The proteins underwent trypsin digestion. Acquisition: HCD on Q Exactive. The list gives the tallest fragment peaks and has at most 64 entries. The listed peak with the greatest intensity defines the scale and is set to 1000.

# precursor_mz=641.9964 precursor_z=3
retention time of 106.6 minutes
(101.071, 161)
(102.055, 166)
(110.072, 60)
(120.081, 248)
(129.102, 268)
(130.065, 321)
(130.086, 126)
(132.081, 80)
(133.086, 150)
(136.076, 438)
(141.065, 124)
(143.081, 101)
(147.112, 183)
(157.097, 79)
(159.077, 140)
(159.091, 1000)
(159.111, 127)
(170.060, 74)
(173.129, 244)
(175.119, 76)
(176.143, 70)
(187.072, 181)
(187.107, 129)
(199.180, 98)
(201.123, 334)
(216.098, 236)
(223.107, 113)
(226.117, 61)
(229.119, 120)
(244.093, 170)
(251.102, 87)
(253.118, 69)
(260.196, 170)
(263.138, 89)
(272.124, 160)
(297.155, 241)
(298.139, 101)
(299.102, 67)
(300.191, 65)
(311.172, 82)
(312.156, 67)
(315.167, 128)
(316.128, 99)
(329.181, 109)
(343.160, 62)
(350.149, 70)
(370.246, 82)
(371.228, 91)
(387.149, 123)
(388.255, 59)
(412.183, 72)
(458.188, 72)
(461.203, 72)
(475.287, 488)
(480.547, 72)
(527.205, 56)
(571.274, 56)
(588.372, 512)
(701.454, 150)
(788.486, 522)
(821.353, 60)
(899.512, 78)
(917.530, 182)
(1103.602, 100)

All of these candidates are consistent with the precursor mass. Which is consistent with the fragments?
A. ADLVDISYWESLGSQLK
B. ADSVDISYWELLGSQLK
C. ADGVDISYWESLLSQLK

Best fit: C
Count the b and y ions that match: 5 for A, 5 for B and 14 for C.

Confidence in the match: 99%
Fragment matches: 147.112 -> y1, 260.196 -> y2, 388.255 -> y3, 475.287 -> y4, 588.372 -> y5, 701.454 -> y6, 788.486 -> y7, 917.530 -> y8, 1103.602 -> y9, 187.072 -> b2, 244.093 -> b3, 343.160 -> b4, 458.188 -> b5, 571.274 -> b6, 129.102 -> y1-H2O, 130.086 -> y1-NH3, 370.246 -> y3-H2O, 371.228 -> y3-NH3, 899.512 -> y8-H2O, 159.077 -> a2, 216.098 -> a3, 315.167 -> a4, 157.097 -> GV internal, 173.129 -> IS-CO internal, 201.123 -> IS internal, 223.107 -> SY-CO internal, 229.119 -> DI internal, 251.102 -> SY internal, 272.124 -> DGV internal, 311.172 -> LSQ-H2O internal, 316.128 -> WE internal, 329.181 -> LSQ internal, 350.149 -> YW internal, 387.149 -> DGVD internal, 101.071 -> imm Q, 102.055 -> imm E, 136.076 -> imm Y, 159.091 -> imm W